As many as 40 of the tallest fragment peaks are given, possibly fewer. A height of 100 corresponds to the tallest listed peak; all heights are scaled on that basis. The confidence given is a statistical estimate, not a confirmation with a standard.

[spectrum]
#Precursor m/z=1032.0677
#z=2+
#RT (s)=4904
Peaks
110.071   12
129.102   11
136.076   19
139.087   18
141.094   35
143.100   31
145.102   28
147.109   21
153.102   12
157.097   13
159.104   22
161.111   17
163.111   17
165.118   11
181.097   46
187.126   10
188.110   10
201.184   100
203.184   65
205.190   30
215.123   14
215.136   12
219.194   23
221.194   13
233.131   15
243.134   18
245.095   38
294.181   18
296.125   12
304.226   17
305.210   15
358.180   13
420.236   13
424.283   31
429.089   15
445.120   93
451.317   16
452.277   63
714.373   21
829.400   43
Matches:
  (itraq8)-FFDDPM(ox)LLELAK(itraq8) | 90%
Molecular formula: C82[13C]14H151N19[15N]2O26S; Calculated monoisotopic mass: 2062.1270 Da; Explained intensity: 18%; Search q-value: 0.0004; Observed mass: 2062.121 Da; Residues the ladder does not order: F2-D3, P5-A11
Matched peaks: 452.277 b1; 829.400 b4; 424.283 a1; 714.373 b3; 451.317 y1; 305.210 whole tag

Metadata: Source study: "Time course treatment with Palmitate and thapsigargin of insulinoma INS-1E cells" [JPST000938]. The biological source of the sample is Rattus rattus. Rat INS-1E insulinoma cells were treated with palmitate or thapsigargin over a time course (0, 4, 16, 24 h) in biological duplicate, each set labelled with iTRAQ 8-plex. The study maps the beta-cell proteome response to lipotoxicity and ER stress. Proteins were subjected to digestion with trypsin. Measured on LTQ Orbitrap Velos (HCD).